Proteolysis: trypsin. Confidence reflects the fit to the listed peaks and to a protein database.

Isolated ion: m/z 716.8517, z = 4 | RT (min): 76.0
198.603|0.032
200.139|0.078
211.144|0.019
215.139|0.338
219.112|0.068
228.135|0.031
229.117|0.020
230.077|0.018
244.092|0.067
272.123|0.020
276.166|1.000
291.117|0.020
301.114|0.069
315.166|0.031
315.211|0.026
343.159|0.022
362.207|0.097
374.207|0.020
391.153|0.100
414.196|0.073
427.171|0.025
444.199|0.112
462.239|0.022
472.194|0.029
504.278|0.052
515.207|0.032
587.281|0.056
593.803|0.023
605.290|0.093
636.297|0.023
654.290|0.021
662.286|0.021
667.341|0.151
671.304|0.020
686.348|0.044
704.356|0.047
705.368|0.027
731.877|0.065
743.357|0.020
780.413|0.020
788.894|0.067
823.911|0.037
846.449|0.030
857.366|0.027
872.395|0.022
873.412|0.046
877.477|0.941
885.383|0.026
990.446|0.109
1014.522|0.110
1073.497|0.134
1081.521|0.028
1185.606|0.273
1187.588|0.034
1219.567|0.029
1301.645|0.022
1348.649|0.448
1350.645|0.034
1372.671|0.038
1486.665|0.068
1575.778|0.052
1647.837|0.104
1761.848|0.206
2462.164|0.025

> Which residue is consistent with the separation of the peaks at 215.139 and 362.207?
Subtraction gives 147.068, which matches the residue mass of phenylalanine (F) (147.068).

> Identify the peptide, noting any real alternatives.
TLFAGDVGDNLDANIYGNHPIYLDTR
Confidence: 0.99

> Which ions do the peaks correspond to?
y2 = 276.166 | y4 = 504.278 | y5 = 667.341 | y6 = 780.413 | y7 = 877.477 | y8 = 1014.522 | y10 = 1185.606 | y11 = 1348.649 | y13 = 1575.778 | y14²⁺ = 823.911 | y15 = 1761.848 | b2 = 215.139 | b3 = 362.207 | b6 = 605.290 | b7 = 704.356 | b10 = 990.446 | b6-H2O = 587.281 | b7-H2O = 686.348 | int. NL-CO = 200.139 | int. PI = 211.144 | int. FA = 219.112 | int. NL = 228.135 | int. LD = 229.117 | int. DN = 230.077 | int. AGD = 244.092 | int. GDV = 272.123 | int. DAN = 301.114 | int. DNL = 343.159 | int. PIY = 374.207 | int. NLDA = 414.196 | int. YGNH = 472.194

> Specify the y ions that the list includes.
y2, y4, y5, y6, y7, y8, y10, y11, y13, y14 and y15.

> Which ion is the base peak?
Peak at m/z 276.166, assigned y2: the last 2 residues (TR), charge 1+.